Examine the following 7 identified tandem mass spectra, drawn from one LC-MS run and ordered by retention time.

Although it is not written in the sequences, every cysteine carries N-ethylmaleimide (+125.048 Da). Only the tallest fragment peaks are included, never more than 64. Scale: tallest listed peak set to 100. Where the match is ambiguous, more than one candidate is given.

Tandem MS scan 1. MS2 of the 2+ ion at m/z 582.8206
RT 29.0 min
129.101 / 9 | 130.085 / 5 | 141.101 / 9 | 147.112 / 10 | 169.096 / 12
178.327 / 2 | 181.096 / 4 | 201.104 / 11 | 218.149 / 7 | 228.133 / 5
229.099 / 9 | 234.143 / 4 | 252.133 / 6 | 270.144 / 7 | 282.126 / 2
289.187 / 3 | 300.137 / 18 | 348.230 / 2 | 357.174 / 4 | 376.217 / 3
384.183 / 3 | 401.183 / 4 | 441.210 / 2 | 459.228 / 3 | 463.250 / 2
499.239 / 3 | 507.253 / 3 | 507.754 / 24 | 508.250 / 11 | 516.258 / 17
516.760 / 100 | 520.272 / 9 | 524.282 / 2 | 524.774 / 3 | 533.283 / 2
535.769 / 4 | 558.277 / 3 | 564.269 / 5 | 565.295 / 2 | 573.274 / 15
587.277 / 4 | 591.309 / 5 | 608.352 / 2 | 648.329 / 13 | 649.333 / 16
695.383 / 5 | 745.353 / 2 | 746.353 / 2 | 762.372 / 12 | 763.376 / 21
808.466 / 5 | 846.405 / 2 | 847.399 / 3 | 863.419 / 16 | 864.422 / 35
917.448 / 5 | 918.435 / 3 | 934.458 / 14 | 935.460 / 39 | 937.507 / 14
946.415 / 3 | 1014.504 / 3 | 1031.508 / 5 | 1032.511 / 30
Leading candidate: VQELSTGFRK (0.90)
Calculated mass: 1163.6299 Da | Error: -2.8 ppm | Bonds covered: 6 of 9
Labelled peaks:
m/z 129.101: y1-H2O
m/z 130.085: y1-NH3
m/z 147.112: y1
m/z 228.133: b2
m/z 357.174: b3
m/z 524.282: y9-H2O²⁺
m/z 524.774: y9-NH3²⁺
m/z 533.283: y9²⁺
m/z 608.352: y5
m/z 695.383: y6
m/z 808.466: y7
m/z 937.507: y8

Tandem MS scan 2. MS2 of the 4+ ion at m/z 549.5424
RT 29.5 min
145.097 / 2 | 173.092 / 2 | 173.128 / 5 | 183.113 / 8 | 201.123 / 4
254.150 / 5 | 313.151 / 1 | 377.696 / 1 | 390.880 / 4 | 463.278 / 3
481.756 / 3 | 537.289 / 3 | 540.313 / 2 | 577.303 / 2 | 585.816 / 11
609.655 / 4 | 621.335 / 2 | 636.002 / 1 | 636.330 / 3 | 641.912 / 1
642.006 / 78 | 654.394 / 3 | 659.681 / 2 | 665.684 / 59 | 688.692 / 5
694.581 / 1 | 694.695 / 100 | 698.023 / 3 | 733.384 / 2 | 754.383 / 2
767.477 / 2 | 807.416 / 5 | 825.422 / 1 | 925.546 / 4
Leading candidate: ISAPGRPSSTAPPSRPSSSLSR (0.90)
Calculated mass: 2194.1454 Da | Error: -2.3 ppm | Bonds covered: 10 of 21
Labelled peaks:
m/z 145.097: int(TA-CO)
m/z 173.092: int(TA)
m/z 173.128: a2
m/z 183.113: b2-H2O
m/z 201.123: b2
m/z 254.150: b3-H2O
m/z 313.151: int(SAPG)
m/z 390.880: y11³⁺
m/z 481.756: y19⁴⁺
m/z 537.289: y10²⁺
m/z 577.303: y11-NH3²⁺
m/z 585.816: y11²⁺
m/z 609.655: y18³⁺
m/z 621.335: y12²⁺
m/z 636.330: y6
m/z 642.006: y19³⁺
m/z 665.684: y20³⁺
m/z 694.695: y21³⁺
m/z 733.384: y7
m/z 807.416: y16²⁺

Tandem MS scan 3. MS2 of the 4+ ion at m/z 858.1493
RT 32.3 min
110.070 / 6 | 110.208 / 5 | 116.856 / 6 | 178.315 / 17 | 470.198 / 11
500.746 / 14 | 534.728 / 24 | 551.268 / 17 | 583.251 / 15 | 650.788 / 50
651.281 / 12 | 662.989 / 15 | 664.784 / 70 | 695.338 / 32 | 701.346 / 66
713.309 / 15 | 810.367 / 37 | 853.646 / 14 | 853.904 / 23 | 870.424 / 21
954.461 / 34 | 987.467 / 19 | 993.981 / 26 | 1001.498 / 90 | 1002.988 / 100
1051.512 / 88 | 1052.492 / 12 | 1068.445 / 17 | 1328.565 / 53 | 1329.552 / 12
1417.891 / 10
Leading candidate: SSSAHPGSHYGPYPPPAPSTGASHTPAASSTPTGGR (0.90)
Calculated mass: 3428.5770 Da | Error: -2.6 ppm | Bonds covered: 9 of 35
Labelled peaks:
m/z 110.070: imm(H)
m/z 470.198: b5
m/z 534.728: b11²⁺
m/z 583.251: b12²⁺
m/z 664.784: b13²⁺
m/z 701.346: y23³⁺
m/z 713.309: b14²⁺
m/z 810.367: b16²⁺
m/z 853.646: precursor-H2O⁴⁺
m/z 853.904: precursor-H2O⁴⁺+i
m/z 870.424: y19²⁺
m/z 954.461: y21²⁺
m/z 987.467: y31³⁺
m/z 993.981: y22-H2O²⁺
m/z 1001.498: y11
m/z 1002.988: y22²⁺
m/z 1051.512: y23²⁺
m/z 1068.445: b11
m/z 1328.565: b13

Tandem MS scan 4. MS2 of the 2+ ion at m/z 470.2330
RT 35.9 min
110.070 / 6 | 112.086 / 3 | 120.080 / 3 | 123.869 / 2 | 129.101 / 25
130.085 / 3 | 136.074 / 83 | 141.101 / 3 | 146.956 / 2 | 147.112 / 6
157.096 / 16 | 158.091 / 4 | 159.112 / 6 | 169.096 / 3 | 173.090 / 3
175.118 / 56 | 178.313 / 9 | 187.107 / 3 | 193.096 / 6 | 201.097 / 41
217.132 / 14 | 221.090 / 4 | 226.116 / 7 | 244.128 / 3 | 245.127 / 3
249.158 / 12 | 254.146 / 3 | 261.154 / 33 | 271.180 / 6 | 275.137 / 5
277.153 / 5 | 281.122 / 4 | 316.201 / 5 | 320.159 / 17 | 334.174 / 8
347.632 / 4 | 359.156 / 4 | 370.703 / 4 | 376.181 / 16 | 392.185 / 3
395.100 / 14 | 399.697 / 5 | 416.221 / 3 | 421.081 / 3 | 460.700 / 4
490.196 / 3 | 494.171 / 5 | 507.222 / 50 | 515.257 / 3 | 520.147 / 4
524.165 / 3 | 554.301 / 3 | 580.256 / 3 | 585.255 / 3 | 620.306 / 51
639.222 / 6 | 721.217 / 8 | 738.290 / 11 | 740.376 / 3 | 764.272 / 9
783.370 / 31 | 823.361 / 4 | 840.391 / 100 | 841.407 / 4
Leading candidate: VGYLMDNK (0.99)
Calculated mass: 938.4532 Da | Error: -1.8 ppm | Bonds covered: 7 of 7 | Protein: BY PROTMAP: gi|472584499|gb|EMS22093.1| carbohydrate esterase family 9 protein [Rhodosporidium toruloides NP11] gi|647395160|emb|CDR36380.1| RHTO0S02e01354g1_1 [Rhodosporidium toruloides] (FGENESH: predicted gene_17.117, A0A0K3CQY1)
Labelled peaks:
m/z 129.101: a2
m/z 130.085: y1-NH3
m/z 136.074: imm(Y)
m/z 147.112: y1
m/z 157.096: b2
m/z 193.096: int(GY-CO)
m/z 221.090: int(GY)
m/z 244.128: y2-NH3
m/z 249.158: int(YL-CO)
m/z 261.154: y2
m/z 277.153: int(YL)
m/z 320.159: b3
m/z 334.174: int(GYL)
m/z 359.156: y3-NH3
m/z 376.181: y3
m/z 392.185: y6²⁺
m/z 490.196: y4-NH3
m/z 507.222: y4
m/z 620.306: y5
m/z 783.370: y6
m/z 823.361: y7-NH3
m/z 840.391: y7

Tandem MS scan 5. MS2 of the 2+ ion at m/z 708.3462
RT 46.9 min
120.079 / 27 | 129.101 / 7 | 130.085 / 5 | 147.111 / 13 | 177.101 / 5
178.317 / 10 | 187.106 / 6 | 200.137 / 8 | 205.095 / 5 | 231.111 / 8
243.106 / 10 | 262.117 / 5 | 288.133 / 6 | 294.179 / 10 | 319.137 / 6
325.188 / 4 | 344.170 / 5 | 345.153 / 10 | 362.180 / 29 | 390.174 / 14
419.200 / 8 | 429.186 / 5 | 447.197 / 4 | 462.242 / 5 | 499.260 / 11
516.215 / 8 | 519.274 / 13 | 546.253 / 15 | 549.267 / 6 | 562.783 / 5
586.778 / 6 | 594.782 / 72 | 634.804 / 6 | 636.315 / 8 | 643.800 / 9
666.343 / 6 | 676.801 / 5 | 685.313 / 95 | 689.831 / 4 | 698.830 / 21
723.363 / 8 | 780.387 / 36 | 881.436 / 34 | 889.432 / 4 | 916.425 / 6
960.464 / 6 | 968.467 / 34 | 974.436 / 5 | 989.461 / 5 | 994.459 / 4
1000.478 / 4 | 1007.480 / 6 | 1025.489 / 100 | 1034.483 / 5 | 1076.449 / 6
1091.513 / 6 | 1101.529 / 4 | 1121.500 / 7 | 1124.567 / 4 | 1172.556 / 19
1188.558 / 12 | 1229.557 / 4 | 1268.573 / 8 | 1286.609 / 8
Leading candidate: NIPPPM(ox)FTPEEK (0.90)
Calculated mass: 1414.6803 Da | Error: -1.7 ppm | Bonds covered: 4 of 11 | Protein: NADH dehydrogenase [ubiquinone] 1 beta subcomplex subunit 9 (FGENESH: predicted gene_12.222, A0A061ATK7)
Labelled peaks:
m/z 120.079: imm(F)
m/z 129.101: y1-H2O
m/z 130.085: y1-NH3
m/z 147.111: y1
m/z 200.137: a2
m/z 325.188: b3
m/z 546.253: y9²⁺
m/z 562.783: y10-CH4SO²⁺
m/z 594.782: y10²⁺
m/z 994.459: y8
m/z 1091.513: y9
m/z 1124.567: y10-CH4SO
m/z 1188.558: y10
Likely also present: GAGGFGSTGGFGVSEK, 2+, precursor 707.83. Ions: b4 243.106, b5 390.174, b6 447.197, y5 519.274, y6 666.343, y7 723.363, y8 780.387, y9 881.436, y10 968.467, y11 1025.489, y12 1172.556

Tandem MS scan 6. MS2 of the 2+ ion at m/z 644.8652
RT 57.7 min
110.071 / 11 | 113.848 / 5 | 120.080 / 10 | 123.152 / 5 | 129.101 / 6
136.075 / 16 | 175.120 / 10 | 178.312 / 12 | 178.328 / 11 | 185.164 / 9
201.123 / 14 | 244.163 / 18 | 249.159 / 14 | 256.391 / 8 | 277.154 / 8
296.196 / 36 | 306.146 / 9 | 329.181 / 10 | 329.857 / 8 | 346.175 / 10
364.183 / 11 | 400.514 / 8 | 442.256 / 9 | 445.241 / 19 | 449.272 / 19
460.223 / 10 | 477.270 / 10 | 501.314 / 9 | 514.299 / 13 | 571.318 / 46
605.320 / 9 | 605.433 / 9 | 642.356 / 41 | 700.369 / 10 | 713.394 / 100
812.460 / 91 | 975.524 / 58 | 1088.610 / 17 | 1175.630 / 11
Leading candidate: LSLYVAAGGVNPK (0.99)
Calculated mass: 1287.7187 Da | Error: -2.2 ppm | Bonds covered: 9 of 12
Labelled peaks:
m/z 129.101: y1-H2O
m/z 136.075: imm(Y)
m/z 201.123: b2
m/z 244.163: y2
m/z 249.159: int(LY-CO)
m/z 277.154: int(LY)
m/z 296.196: b3-H2O
m/z 346.175: int(SLY-H2O)
m/z 364.183: int(SLY)
m/z 449.272: a4
m/z 477.270: b4
m/z 514.299: y5
m/z 571.318: y6
m/z 642.356: y7
m/z 713.394: y8
m/z 812.460: y9
m/z 975.524: y10
m/z 1088.610: y11
m/z 1175.630: y12

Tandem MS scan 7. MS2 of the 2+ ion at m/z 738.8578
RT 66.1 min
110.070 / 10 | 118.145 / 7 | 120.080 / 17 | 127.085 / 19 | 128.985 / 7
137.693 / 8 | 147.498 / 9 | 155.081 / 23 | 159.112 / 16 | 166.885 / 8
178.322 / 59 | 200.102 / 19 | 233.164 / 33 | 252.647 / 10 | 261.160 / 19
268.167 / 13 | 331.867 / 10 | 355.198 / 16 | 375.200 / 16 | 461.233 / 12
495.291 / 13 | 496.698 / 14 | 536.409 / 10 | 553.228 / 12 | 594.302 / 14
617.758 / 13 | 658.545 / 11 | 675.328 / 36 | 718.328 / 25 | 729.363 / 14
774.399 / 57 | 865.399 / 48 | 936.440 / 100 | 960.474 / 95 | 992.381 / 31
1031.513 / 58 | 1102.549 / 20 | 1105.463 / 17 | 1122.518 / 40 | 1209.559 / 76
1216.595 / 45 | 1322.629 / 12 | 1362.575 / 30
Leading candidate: GPISWAFSDASGGPK (0.90)
Calculated mass: 1475.7045 Da | Error: -2.3 ppm | Bonds covered: 6 of 14
Labelled peaks:
m/z 120.080: imm(F)
m/z 127.085: a2
m/z 155.081: b2
m/z 268.167: b3
m/z 355.198: b4
m/z 594.302: b6-H2O
m/z 718.328: y8
m/z 865.399: y9
m/z 936.440: y10
m/z 1122.518: y11
m/z 1209.559: y12
m/z 1322.629: y13
Likely also present: IFNAAWVVDGQEK, 2+, precursor 738.88. Ions: b2 261.160, b3 375.200, y4 461.233, y6 675.328, y7 774.399, y8 960.474, y9 1031.513, y10 1102.549, y11 1216.595

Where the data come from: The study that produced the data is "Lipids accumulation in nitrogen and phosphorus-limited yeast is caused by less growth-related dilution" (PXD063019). Organisms in this study: Yarrowia lipolytica and Rhodotorula toruloides. Recorded for this sample: strain: IFO0880; material: cells; method: label-free data-dependent acquisition, Orbitrap Fusion Lumos. Proteins were digested with trypsin. Fragmented by HCD.